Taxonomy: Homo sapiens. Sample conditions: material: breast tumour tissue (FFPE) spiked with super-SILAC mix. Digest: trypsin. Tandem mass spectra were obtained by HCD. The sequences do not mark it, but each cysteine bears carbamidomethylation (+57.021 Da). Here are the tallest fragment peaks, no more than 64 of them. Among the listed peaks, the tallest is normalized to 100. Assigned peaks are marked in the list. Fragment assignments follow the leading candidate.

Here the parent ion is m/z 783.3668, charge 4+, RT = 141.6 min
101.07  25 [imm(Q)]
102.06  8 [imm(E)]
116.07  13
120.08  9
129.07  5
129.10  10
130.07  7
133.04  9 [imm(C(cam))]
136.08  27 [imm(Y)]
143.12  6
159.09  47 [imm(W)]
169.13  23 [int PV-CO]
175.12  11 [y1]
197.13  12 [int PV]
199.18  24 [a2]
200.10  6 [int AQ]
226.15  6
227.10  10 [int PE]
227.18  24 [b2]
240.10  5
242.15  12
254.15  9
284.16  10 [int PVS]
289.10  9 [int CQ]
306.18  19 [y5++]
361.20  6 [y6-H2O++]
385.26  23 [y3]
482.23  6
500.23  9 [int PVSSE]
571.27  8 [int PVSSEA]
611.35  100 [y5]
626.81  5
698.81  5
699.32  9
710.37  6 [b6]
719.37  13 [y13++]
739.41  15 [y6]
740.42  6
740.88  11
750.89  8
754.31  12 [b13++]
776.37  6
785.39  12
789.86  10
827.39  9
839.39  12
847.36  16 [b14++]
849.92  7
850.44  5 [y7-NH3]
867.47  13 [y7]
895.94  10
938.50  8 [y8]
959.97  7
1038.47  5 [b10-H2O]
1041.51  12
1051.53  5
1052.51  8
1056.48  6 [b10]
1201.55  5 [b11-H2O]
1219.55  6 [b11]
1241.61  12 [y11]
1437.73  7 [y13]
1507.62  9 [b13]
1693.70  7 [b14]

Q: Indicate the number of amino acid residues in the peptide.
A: 27 residues.

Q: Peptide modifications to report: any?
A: No, there is none to report.

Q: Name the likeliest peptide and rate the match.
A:
1) LLVSCHSDGSYCQWPVSSEAQQPEPLR, probability 99%